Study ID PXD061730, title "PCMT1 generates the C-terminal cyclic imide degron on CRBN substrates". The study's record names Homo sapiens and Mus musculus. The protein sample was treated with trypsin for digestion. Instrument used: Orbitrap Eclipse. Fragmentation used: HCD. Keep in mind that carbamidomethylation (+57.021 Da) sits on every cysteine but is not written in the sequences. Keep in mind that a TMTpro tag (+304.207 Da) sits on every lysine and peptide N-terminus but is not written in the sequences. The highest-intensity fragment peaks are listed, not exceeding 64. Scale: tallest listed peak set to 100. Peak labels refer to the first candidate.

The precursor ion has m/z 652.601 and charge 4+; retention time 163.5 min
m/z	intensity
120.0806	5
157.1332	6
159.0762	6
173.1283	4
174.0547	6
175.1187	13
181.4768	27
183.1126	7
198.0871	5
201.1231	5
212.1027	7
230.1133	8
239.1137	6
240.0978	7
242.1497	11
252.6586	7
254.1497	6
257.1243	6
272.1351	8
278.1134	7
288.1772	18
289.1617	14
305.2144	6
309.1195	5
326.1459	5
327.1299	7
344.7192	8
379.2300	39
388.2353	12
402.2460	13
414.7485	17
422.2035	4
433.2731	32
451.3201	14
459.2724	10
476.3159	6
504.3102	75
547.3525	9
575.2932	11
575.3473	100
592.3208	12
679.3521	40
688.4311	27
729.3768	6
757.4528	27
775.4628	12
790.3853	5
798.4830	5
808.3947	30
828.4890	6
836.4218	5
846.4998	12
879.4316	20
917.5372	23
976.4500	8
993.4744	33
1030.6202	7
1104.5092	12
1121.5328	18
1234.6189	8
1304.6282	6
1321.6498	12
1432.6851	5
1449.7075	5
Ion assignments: [(159.0762, "internal SA"), (173.1283, "internal LS-CO"), (175.1187, "y1"), (183.1126, "internal LS-H2O"), (201.1231, "internal LS"), (212.1027, "internal SAA-H2O"), (230.1133, "internal SAA"), (242.1497, "internal LQ"), (257.1243, "internal QQ"), (272.1351, "y2-NH3"), (278.1134, "internal SW[+3.9949]"), (289.1617, "y2"), (305.2144, "cleaved tag"), (402.2460, "y3"), (433.2731, "b1"), (476.3159, "a2"), (504.3102, "b2"), (547.3525, "a3"), (575.2932, "y4-NH3"), (575.3473, "b3"), (592.3208, "y4"), (679.3521, "y5"), (688.4311, "b4"), (757.4528, "b5-H2O"), (775.4628, "b5"), (790.3853, "y6-H2O"), (808.3947, "y6"), (828.4890, "b6-H2O"), (846.4998, "b6"), (879.4316, "y7"), (917.5372, "b7"), (976.4500, "y8-NH3"), (993.4744, "y8"), (1030.6202, "b8"), (1104.5092, "y9-NH3"), (1121.5328, "y9"), (1234.6189, "y10"), (1304.6282, "y11-NH3"), (1321.6498, "y11"), (1432.6851, "y12-NH3"), (1449.7075, "y12")]
Interpretation: QAALSAALQQSLQNAESW[+3.9949]INR, highly likely
PTMs: oxidation to kynurenine on W18; Theoretical neutral mass: 2606.3737 Da; Backbone bonds with an ion: 20 of 20; Order taken from the database: none